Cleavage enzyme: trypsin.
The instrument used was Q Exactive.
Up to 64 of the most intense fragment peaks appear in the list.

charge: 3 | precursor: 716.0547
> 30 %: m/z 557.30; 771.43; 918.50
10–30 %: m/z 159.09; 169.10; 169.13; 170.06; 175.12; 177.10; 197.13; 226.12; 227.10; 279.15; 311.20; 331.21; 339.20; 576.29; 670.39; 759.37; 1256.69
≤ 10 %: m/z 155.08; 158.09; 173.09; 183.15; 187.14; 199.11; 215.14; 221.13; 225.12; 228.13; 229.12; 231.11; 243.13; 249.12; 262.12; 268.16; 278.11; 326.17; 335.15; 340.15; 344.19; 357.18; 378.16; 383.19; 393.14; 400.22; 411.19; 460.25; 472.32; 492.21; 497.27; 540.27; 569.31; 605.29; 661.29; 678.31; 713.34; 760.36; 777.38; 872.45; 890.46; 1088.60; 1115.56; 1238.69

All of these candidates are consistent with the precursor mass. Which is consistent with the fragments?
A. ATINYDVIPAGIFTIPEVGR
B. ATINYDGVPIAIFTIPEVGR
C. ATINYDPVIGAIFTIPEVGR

A: ATINYDVIPAGIFTIPEVGR.

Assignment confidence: 0.99
Peaks accounted for: 557.30 is y(5), 918.50 is y(8), 771.43 is y(7), 226.12 is PAG internal, 175.12 is y(1), 331.21 is y(3), 197.13 is TI-H2O internal, 670.39 is y(6), 339.20 is IPAG internal, 227.10 is PE internal, 169.10 is PA internal, 759.37 is b(7)-H2O, 1256.69 is y(12), 279.15 is y(5)++, 215.14 is TI internal, 540.27 is y(5)-NH3, 231.11 is FT-H2O internal, 278.11 is NY internal, 393.14 is NYD internal, 268.16 is b(3)-H2O, 492.21 is NYDV internal, 400.22 is b(4), 872.45 is b(8)-H2O, 228.13 is IN internal, 890.46 is b(8), 158.09 is y(1)-NH3, 777.38 is b(7), 460.25 is y(4), 1088.60 is y(10), 326.17 is PEV internal, 383.19 is b(4)-NH3, 173.09 is b(2), 378.16 is YDV internal, 187.14 is TI-CO internal, 678.31 is b(6), 1115.56 is b(11), 1238.69 is y(12)-H2O, 199.11 is PE-CO internal, 229.12 is EV internal, 155.08 is b(2)-H2O, 249.12 is FT internal, 221.13 is FT-CO internal